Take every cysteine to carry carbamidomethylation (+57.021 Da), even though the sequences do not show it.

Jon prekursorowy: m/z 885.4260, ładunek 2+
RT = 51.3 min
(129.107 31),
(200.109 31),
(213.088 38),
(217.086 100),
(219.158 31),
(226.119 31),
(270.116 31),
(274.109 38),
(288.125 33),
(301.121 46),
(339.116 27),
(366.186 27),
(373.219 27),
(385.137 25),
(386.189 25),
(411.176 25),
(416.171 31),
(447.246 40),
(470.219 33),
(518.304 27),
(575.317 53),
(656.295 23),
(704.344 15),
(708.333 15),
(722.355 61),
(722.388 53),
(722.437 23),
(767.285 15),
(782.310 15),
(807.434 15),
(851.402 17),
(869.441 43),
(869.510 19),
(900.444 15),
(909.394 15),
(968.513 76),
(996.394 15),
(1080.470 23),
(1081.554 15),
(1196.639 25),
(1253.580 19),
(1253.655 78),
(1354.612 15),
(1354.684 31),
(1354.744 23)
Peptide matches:
- TDAQTGDIVFFGAGDKK - 0.99
Elemental formula: C78H120N20O27
Calculated monoisotopic mass: 1768.8632 Da
Mass error: -14.5 ppm
Share of listed intensity explained: 52%
Protein's organism: Helicobacter pylori
Neutral mass: 1768.837 Da
Stretches of unproven order: T1-D2, D7-I8, G14-K17
What each peak is: b2 = 217.086, b3-H2O = 270.116, int TGD = 274.109, b3 = 288.125, int GAGD = 301.121, y3-NH3 = 373.219, b4 = 416.171, y4 = 447.246, y5 = 518.304, y6 = 575.317, y7 = 722.388, y8 = 869.441, y9 = 968.513, y11 = 1196.639, y12 = 1253.655, y13 = 1354.684

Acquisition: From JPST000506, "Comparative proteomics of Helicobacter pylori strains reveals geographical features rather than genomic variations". Sample conditions: organism: Helicobacter pylori. The protease here was trypsin.